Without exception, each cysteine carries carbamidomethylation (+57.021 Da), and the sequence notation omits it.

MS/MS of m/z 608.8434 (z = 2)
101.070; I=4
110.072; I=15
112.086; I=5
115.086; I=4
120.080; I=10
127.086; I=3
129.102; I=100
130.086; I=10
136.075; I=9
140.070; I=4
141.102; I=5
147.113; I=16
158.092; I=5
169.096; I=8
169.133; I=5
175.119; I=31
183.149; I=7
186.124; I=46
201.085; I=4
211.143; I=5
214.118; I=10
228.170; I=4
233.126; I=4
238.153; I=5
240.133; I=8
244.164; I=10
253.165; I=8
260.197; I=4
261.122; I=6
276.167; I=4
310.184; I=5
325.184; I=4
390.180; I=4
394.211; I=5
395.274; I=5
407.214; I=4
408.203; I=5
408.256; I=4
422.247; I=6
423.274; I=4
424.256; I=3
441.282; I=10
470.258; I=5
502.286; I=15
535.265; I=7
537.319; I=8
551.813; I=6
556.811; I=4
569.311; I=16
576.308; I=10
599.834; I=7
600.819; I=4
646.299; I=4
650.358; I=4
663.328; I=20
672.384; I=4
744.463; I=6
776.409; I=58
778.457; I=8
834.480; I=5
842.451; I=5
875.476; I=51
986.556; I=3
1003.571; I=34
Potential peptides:
* NVKVIQQTMR (very strong, 99%)
Error: -2.9 ppm | Explained intensity: 47% | Cleavages seen: 6 of 9
Peak annotations:
175.12	y1 +R
535.27	y4 +QTM
663.33	y5 +Q
776.41	y6 +I
875.48	y7 +V
1003.57	y8 +K
502.29	y8(2+)
214.12	b2 +NV
441.28	b4 +KV
158.09	y1-NH3
390.18	y3-NH3
646.30	y5-NH3
986.56	y8-NH3
325.18	b3-NH3
423.27	b4-H2O
424.26	b4-NH3
186.12	a2
599.83	prec-H2O(2+)
228.17	internal-VK
101.07	Q immonium
112.09	R-NH3 immonium

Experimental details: Conditions of this sample: run type: standard. Precursor fragmentation: HCD. These are synthetic peptides, not a digest.